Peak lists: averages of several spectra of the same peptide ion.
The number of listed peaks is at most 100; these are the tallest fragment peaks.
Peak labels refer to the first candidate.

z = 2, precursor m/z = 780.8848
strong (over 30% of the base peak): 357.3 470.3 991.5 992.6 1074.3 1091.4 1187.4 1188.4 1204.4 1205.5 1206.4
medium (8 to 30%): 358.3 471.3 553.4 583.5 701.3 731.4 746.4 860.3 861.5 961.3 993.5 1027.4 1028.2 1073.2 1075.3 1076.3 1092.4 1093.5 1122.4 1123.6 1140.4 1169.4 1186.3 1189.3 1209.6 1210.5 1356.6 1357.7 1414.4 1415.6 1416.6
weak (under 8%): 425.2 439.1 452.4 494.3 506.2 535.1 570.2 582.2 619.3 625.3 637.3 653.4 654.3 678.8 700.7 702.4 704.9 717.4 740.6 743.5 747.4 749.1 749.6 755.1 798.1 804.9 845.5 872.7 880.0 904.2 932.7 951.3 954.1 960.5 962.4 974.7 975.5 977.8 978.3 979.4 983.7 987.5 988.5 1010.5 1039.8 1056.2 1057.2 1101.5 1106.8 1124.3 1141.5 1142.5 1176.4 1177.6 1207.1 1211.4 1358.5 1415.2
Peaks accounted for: 357.3 [y3 +PLK] | 470.3 [y4 +L] | 583.5 [y5 +L] | 746.4 [y6 +Y] | 860.3 [y7 +N] | 991.5 [y8 +M] | 1122.4 [y9 +M] | 1209.6 [y10 +S] | 1356.6 [y11 +F] | 678.8 [y11++] | 439.1 [b4] | 570.2 [b5 +M] | 701.3 [b6 +M] | 978.3 [b8 +NY] | 1091.4 [b9 +L] | 1204.4 [b10 +L] | 798.1 [b7-NH3] | 961.3 [b8-NH3] | 1074.3 [b9-NH3] | 1187.4 [b10-NH3] | 1176.4 [a10] | 358.3 [y3 isotope] | 471.3 [y4 isotope] | 702.4 [b6 isotope] | 747.4 [y6 isotope] | 962.4 [b8-NH3 isotope] | 979.4 [b8 isotope] | 1075.3 [b9-NH3 isotope] | 1092.4 [b9 isotope] | 1123.6 [y9 isotope] | 1188.4 [b10-NH3 isotope] | 1205.5 [b10 isotope] | 1357.7 [y11 isotope]
Assignment: GM[+15.9949]FSMMNYLLPLK
ID confidence: high, 99%
Alternatives: n/a
Modified residues: oxidation on M2; Monoisotopic mass: 1559.7550 Da; Bonds covered: 9 of 12; Protein: Phosphoenolpyruvate carboxykinase (ATP) (pckA, P22259); Location: 214-226

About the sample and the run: The sample was prepared from Escherichia coli. Peptide fragmentation: CID. Fragment masses are of low resolution, good to about 0.5 m/z.